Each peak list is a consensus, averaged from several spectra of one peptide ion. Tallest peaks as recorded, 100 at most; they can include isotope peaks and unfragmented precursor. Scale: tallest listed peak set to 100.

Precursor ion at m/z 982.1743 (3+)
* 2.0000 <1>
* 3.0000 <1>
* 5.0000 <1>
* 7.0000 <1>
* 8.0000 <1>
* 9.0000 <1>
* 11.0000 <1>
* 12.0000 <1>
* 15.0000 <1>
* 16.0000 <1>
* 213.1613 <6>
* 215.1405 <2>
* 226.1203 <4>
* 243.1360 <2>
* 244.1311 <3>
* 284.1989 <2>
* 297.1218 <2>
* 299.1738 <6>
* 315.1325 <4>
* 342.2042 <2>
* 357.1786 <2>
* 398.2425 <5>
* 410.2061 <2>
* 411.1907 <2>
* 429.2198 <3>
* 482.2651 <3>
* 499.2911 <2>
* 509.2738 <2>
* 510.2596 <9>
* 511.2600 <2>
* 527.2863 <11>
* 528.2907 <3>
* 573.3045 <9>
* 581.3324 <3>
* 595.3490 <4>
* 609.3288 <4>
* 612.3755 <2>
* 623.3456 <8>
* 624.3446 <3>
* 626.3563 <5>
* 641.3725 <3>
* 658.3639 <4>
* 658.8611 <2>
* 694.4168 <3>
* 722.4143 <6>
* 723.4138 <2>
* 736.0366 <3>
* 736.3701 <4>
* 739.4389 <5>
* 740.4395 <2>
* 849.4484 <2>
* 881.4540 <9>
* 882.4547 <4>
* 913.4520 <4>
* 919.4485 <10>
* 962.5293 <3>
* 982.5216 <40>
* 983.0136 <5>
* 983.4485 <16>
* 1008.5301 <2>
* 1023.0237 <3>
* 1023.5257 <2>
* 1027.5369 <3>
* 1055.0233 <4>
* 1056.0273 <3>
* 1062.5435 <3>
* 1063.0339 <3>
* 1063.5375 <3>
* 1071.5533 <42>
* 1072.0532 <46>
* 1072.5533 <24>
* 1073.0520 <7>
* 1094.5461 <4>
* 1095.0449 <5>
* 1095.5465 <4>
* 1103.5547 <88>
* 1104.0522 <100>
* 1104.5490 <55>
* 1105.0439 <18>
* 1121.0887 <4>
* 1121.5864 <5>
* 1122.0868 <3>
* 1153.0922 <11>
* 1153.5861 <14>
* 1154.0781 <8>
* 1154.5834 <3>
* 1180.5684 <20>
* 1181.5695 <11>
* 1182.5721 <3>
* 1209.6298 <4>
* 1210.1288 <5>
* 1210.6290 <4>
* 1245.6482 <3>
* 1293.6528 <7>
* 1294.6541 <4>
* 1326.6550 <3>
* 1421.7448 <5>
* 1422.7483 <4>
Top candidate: VLENALVPPM[Oxidation]GESAVKLPSDAGSNITYR, fairly confident
PTMs: oxidation on M10; Formula: C128H210N34O43S; Calculated mass: 2943.5012 Da; Explained intensity: 78%; Cleavages seen: 10 of 27; Residues whose order the peaks leave open: V1-L2, N4-A5, P9-V15, P18-D20, A21-R28
Peak annotations: 213.1613 is b_2, 215.1405 is int. IT, 243.1360 is int. LE, 284.1989 is int. ALV, 297.1218 is int. ENA-H2O, 299.1738 is int. NAL, 315.1325 is int. ENA, 342.2042 is b_3, 357.1786 is int. LEN, 398.2425 is int. NALV, 499.2911 is a_5, 509.2738 is b_5-H2O, 510.2596 is b_5-NH3, 511.2600 is b_5-NH3 iso1, 527.2863 is b_5, 528.2907 is b_5 iso1, 623.3456 is b_6-NH3, 624.3446 is b_6-NH3 iso1, 722.4143 is b_7-NH3, 723.4138 is b_7-NH3 iso1, 739.4389 is b_7, 740.4395 is b_7 iso1, 881.4540 is y_8, 882.4547 is y_8 iso1, 1023.0237 is y_20-CH4SO(2+), 1023.5257 is y_20-CH4SO(2+) iso1, 1055.0233 is y_20(2+), 1071.5533 is y_21-CH4SO(2+), 1072.0532 is y_21-CH4SO(2+) iso1, 1072.5533 is y_21-CH4SO(2+) iso2, 1073.0520 is y_21-CH4SO(2+) iso3, 1094.5461 is y_21-H2O(2+), 1095.0449 is y_21-H2O(2+) iso1, 1095.5465 is y_21-H2O(2+) iso2, 1103.5547 is y_21(2+), 1104.0522 is y_21(2+) iso1, 1104.5490 is y_21(2+) iso2, 1105.0439 is y_21(2+) iso3, 1121.0887 is y_22-CH4SO(2+), 1121.5864 is y_22-CH4SO(2+) iso1, 1122.0868 is y_22-CH4SO(2+) iso2, 1153.0922 is y_22(2+), 1153.5861 is y_22(2+) iso1, 1154.0781 is y_22(2+) iso2, 1154.5834 is y_22(2+) iso3, 1180.5684 is y_11, 1181.5695 is y_11 iso1, 1182.5721 is y_11 iso2, 1209.6298 is y_23(2+), 1210.1288 is y_23(2+) iso1, 1210.6290 is y_23(2+) iso2, 1293.6528 is y_12, 1294.6541 is y_12 iso1, 1421.7448 is y_13, 1422.7483 is y_13 iso1

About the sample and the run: The sample originates from Escherichia coli. MS/MS fragmentation: HCD.